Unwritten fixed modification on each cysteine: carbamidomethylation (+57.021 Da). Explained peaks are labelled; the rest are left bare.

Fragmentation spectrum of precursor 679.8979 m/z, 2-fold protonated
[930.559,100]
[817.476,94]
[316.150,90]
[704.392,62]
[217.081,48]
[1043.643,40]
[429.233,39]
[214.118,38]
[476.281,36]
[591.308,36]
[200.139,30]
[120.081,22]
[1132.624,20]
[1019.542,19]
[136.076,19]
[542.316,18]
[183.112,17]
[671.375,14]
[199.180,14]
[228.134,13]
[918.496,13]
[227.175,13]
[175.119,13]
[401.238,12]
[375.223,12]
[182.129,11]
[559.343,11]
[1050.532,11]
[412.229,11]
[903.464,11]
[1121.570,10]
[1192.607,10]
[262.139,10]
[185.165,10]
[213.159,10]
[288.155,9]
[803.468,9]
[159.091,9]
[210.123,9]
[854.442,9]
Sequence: no peptide assigned
Neutral mass: 1357.781 Da

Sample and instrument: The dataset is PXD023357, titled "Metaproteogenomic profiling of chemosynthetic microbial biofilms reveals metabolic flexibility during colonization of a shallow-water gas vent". Conditions of this sample: organism: microbial mat metagenome (Epsilon- and Gammaproteobacteria); material: filamentous microbial biofilm; setting: shallow-water marine gas vent, about 3 m depth; extract: total protein, Laemmli buffer and urea, in-gel trypsin digest; method: label-free nanoLC-MS/MS, C18, Q Exactive HF, data-dependent acquisition. The peptides come from proteins digested with trypsin.